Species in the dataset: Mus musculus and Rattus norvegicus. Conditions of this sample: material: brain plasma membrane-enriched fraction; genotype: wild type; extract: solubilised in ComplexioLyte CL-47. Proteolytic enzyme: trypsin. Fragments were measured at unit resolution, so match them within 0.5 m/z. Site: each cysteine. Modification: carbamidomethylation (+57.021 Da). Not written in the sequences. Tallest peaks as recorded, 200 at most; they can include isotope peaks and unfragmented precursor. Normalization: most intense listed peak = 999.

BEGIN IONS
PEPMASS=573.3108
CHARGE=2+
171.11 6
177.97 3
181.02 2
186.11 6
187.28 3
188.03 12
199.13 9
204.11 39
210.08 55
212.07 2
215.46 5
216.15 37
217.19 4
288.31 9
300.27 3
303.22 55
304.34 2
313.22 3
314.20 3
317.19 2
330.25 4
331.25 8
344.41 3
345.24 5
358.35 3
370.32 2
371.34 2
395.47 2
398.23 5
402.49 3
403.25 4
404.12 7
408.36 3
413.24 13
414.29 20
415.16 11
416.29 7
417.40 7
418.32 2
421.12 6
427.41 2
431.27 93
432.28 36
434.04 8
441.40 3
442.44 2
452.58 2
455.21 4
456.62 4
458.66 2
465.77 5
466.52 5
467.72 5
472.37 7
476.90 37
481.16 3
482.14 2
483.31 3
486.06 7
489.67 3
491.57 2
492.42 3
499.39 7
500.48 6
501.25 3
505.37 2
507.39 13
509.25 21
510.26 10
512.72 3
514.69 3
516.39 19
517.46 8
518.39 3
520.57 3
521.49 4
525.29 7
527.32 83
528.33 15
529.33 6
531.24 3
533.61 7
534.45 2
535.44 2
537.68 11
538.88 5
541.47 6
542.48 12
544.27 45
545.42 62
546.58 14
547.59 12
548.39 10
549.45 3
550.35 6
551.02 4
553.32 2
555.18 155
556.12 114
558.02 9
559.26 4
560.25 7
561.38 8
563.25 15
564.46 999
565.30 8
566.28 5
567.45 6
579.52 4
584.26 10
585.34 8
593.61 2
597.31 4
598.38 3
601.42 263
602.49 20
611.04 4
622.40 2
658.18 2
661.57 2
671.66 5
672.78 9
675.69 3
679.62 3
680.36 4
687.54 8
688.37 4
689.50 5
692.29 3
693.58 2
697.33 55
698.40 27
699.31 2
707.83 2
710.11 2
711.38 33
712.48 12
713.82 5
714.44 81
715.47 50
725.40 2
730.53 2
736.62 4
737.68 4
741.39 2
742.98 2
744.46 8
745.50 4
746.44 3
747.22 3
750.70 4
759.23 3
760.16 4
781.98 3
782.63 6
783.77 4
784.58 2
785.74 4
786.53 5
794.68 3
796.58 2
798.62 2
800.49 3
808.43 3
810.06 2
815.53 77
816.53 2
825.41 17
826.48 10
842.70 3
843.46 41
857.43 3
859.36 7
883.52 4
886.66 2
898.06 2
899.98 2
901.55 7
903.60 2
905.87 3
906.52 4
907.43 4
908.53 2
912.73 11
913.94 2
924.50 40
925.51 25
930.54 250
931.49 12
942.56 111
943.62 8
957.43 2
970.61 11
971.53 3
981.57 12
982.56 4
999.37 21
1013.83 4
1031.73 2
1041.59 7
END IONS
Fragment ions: 204.11 (y2 +GK), 431.27 (y4 +QV), 544.27 (y5 +L), 601.42 (y6 +G), 714.44 (y7 +L), 815.53 (y8 +T), 930.54 (y9 +D), 216.15 (b2 +NT), 545.42 (b5 +DTL), 843.46 (b8 +GLQ), 942.56 (b9 +V), 924.50 (b9-H2O), 527.32 (b5-H2O or y5-NH3), 564.46 (precursor-H2O++), 546.58 (b5 13C), 602.49 (y6 13C), 816.53 (y8 13C), 931.49 (y9 13C), 943.62 (b9 13C)
Suggested sequence: NTDTLGLQVGK
Conf.: 99%
Lower-ranked matches: nothing close
Modified residues: none | Theoretical neutral mass: 1144.6088 Da | Explained intensity: 60% | Bond coverage: 8 of 10 | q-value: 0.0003